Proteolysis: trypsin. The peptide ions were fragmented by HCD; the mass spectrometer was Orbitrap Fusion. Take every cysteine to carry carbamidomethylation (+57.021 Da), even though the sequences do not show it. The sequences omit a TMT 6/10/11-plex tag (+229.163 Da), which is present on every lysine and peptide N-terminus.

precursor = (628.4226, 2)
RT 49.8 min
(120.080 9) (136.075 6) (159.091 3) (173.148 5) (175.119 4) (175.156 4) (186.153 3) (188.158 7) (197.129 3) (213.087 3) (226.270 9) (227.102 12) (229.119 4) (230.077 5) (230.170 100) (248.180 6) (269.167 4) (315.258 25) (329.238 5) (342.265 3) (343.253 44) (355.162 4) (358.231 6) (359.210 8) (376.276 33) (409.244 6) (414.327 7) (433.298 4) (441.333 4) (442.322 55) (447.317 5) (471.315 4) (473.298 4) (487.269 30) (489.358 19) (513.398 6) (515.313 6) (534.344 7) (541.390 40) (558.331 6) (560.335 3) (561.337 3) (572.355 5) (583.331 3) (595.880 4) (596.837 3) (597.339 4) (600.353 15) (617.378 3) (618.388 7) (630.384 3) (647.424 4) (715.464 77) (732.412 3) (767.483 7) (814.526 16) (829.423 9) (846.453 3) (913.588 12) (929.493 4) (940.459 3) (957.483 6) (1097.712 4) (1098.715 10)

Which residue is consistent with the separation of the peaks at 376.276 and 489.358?
Spacing 113.082 -> leucine or isoleucine (L/I), residue mass 113.084.

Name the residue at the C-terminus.
K (lysine).

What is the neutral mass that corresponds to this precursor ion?
(m/z − 1.00728) × 2 = 1254.831 Da.

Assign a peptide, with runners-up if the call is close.
IVVPEIK
Match confidence: 0.95
Not ruled out: none in contention

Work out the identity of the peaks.
y1 376.28, y2 489.36, y4++ 358.23, y5 814.53, y6 913.59, b1 343.25, b2 442.32, b3 541.39, b5 767.48, a1 315.26, a2 414.33, a3 513.40, int. VP 197.13, int. PE 227.10, intact tag 230.17

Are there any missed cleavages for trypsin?
The peptide contains none.

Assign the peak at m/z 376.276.
Ion y1 is the peak at m/z 376.276: the last residue (K), charge 1+.

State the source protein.
Calcium/calmodulin-dependent protein kinase kinase 2 (CAMKK2, Q96RR4), residues 435 to 441.